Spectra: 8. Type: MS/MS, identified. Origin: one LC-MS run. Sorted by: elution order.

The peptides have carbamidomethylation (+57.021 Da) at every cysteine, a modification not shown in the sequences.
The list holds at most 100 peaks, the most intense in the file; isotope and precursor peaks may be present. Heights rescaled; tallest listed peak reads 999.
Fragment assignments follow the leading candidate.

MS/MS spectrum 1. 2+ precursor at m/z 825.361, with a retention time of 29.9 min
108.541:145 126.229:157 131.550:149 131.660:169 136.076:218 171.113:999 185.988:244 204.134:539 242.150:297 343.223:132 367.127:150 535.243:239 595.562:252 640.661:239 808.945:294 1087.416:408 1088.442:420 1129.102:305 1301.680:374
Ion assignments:
y2 +GK 204.134
y5 +SED 535.243
b2 +IG 171.113
b3 +A 242.150
immonium Y 136.076
Matches:
1) IGAASYCTYQSEDGK: 90%
Share of listed intensity explained: 40% | Measured neutral mass: 1648.707 Da

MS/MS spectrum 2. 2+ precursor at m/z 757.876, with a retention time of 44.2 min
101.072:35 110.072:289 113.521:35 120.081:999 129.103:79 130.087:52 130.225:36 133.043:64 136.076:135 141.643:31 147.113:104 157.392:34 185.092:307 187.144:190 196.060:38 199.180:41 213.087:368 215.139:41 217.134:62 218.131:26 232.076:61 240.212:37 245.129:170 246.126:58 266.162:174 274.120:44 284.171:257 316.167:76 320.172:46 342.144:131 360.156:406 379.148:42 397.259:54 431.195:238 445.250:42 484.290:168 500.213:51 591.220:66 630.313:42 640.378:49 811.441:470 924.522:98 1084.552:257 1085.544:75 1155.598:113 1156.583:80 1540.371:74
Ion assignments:
y1 +K 147.113
y2 +H 284.171
y3 +L 397.259
y4 +S 484.290
y6 +GV 640.378
y8 +GN 811.441
y9 +I 924.522
y10 +C 1084.552
y11 +A 1155.598
b2 +DP 213.087
b3 +F 360.156
b4 +A 431.195
b5 +C 591.220
y1-H2O 129.103
y1-NH3 130.087
y2-H2O 266.162
b3-H2O 342.144
a2 185.092
PF-CO internal 217.134
AC internal 232.076
PF internal 245.129
CI-CO internal 246.126
CI internal 274.120
PFA internal 316.167
immonium H 110.072
immonium F 120.081
immonium C(cam) 133.043
Matches:
1) DPFACIGNGVSLHK: 99%
Share of listed intensity explained: 82% | Measured neutral mass: 1513.737 Da

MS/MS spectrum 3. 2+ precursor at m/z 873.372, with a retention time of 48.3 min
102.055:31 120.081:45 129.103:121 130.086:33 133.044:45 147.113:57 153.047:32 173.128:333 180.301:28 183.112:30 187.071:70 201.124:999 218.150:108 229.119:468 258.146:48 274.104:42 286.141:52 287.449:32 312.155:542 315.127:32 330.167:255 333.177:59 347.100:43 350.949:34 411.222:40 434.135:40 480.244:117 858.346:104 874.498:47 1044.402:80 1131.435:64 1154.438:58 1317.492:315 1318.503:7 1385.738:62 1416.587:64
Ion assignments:
y1 +K 147.113
y2 +A 218.150
y3 +D 333.177
y4 +F 480.244
y7 +CSM 858.346
y9 +GE 1044.402
y10 +S 1131.435
y12 +GE 1317.492
y13 +V 1416.587
b2 +DI 229.119
b3 +T 330.167
y1-H2O 129.103
y1-NH3 130.086
b3-H2O 312.155
b4-H2O 411.222
a2 201.124
GE internal 187.071
TVG internal 258.146
GES internal 274.104
VGE internal 286.141
GEC internal 347.100
SGEC internal 434.135
immonium E 102.055
immonium F 120.081
immonium C(cam) 133.044
y12 isotope 1318.503
Matches:
1) DITVGESGECSMFDAK: 99%
Share of listed intensity explained: 85% | Measured neutral mass: 1744.729 Da

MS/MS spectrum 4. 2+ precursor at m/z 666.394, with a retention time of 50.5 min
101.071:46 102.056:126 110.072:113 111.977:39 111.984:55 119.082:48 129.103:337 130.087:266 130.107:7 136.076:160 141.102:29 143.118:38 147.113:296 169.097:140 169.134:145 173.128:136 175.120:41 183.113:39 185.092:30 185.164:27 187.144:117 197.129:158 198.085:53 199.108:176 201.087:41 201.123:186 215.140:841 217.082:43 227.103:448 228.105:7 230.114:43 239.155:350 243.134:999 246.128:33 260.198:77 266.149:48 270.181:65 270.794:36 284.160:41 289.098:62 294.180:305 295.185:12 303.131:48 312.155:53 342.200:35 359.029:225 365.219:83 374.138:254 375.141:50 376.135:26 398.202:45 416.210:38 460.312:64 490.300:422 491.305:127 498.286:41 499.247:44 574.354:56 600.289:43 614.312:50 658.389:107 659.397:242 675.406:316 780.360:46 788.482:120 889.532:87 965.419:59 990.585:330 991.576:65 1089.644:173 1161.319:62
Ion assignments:
y1 +K 147.113
y2 +I 260.198
y4 +SI 460.312
y5 +N 574.354
y6 +T 675.406
y7 +I 788.482
y8 +T 889.532
y9 +T 990.585
y10 +V 1089.644
b2 +IE 243.134
b3 +V 342.200
y1-H2O 129.103
y1-NH3 130.087
y6-NH3 658.389
a2 215.140
VT-CO internal 173.128
VT-H2O internal 183.113
VT internal 201.123
TNS internal 303.131
immonium E 102.056
y1-H2O isotope 130.107
Matches:
1) IEVTTITNSIIK: 99%
Share of listed intensity explained: 49% | Measured neutral mass: 1330.773 Da

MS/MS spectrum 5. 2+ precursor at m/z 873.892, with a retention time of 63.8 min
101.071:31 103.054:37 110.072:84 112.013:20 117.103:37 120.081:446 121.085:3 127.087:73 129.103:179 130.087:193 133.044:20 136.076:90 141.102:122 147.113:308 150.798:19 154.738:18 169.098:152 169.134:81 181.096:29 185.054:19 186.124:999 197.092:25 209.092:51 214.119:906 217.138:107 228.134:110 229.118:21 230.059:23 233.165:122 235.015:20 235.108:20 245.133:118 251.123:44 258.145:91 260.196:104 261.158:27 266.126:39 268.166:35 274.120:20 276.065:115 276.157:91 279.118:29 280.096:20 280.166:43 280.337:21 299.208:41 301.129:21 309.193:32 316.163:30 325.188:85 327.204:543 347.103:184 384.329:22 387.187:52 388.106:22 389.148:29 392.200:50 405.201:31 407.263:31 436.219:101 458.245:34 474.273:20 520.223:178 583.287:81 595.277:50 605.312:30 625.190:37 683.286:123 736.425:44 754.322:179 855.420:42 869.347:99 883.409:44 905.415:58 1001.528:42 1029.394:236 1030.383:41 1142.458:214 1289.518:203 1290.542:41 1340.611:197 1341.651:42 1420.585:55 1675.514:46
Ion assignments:
y1 +K 147.113
y2 +E 276.157
y3 +E 405.201
y4 +D 520.223
y5 +Y 683.286
y6 +A 754.322
y7 +D 869.347
y8 +C 1029.394
y9 +I 1142.458
y10 +F 1289.518
y11 +M 1420.585
b2 +NV 214.119
b3 +L 327.204
b4 +M 458.245
b5 +F 605.312
y1-H2O 129.103
y1-NH3 130.087
y2-H2O 258.145
y3-H2O 387.187
b2-NH3 197.092
b3-H2O 309.193
a2 186.124
a3 299.208
LM-CO internal 217.138
FI-CO internal 233.165
AY internal 235.108
LM internal 245.133
MF-CO internal 251.123
FI internal 261.158
IC internal 274.120
CD internal 276.065
MF internal 279.118
CDA internal 347.103
ICD internal 389.148
LMF internal 392.200
immonium F 120.081
immonium C(cam) 133.044
immonium Y 136.076
immonium F isotope 121.085
Matches:
1) NVLMFICDAYDEEK: 99%
Share of listed intensity explained: 73% | Measured neutral mass: 1745.769 Da

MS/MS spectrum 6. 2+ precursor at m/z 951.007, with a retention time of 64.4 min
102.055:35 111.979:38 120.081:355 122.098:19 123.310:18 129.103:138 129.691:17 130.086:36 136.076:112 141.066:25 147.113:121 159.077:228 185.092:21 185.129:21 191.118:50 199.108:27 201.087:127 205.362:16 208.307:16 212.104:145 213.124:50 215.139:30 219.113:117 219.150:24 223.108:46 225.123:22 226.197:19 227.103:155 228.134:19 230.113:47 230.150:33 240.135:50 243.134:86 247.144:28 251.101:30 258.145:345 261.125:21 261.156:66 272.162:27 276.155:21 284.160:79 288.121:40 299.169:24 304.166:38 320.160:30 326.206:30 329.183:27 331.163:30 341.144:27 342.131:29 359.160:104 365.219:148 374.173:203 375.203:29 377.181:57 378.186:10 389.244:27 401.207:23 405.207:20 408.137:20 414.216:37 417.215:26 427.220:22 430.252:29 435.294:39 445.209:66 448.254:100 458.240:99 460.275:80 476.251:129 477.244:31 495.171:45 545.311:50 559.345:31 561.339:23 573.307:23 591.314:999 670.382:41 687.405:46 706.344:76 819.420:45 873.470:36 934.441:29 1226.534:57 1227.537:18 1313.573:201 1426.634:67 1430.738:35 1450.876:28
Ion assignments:
y1 +K 147.113
y2 +E 276.155
y3 +L 389.244
y4 +A 460.275
y5 +V 559.345
y6 +Q 687.405
y7 +W 873.470
b2 +AS 159.077
b3 +A 230.113
b4 +E 359.160
y1-H2O 129.103
y1-NH3 130.086
y2-H2O 258.145
y6-NH3 670.382
b2-H2O 141.066
b3-H2O 212.104
b4-H2O 341.144
a4 331.163
GGL internal 228.134
SAE internal 288.121
QVA internal 299.169
SAEL internal 401.207
WQV internal 414.216
immonium E 102.055
Matches:
1) ASAELESGGLLWQVALEK: 99%
Share of listed intensity explained: 27% | Measured neutral mass: 1899.999 Da
Probably co-isolated: TGVFAISYEDIDPEFAK (2+, m/z 951.47): y3 365.219, b5 476.251, y5 591.314, y6 706.344, y7 819.420

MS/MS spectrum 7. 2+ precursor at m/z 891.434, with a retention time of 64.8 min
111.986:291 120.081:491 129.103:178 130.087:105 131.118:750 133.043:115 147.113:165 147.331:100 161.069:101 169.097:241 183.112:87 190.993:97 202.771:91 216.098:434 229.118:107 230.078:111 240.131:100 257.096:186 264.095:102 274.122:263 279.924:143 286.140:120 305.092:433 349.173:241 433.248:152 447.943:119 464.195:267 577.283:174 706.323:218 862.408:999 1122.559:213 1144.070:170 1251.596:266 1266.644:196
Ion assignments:
y1 +K 147.113
y3 +SD 349.173
y4 +D 464.195
y5 +I 577.283
y6 +E 706.323
y8 +GV 862.408
y10 +FL 1122.559
y11 +E 1251.596
b2 +IC 274.122
y1-H2O 129.103
y1-NH3 130.087
VE internal 229.118
GVE internal 286.140
CSG internal 305.092
immonium F 120.081
immonium C(cam) 133.043
Matches:
1) ICSGLEFLGVEIDSDK: 99%
Share of listed intensity explained: 56% | Measured neutral mass: 1780.853 Da

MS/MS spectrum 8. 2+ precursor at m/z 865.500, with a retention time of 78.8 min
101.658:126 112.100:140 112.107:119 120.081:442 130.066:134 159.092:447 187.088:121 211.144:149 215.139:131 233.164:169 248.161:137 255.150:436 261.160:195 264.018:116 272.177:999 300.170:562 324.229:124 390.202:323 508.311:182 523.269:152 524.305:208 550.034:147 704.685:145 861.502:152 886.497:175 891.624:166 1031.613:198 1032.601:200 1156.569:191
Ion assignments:
y2 +TK 248.161
y4 +FI 508.311
y9 1031.613
b2 +WL 300.170
a2 272.177
PL internal 211.144
LT internal 215.139
FI-CO internal 233.164
FI internal 261.160
PLL internal 324.229
EFI internal 390.202
PLLAE internal 524.305
immonium F 120.081
immonium W 159.092
Matches:
1) WLLTANPLLAEFITK: 90%
Share of listed intensity explained: 63% | Measured neutral mass: 1728.985 Da

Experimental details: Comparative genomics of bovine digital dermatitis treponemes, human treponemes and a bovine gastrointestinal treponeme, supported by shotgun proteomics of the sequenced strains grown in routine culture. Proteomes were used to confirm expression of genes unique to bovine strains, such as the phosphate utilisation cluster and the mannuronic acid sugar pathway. Sample details: organism: Treponema pedis; material: cell pellet. Peptides were generated by digestion with trypsin. Mass spectrometer used: Q Exactive.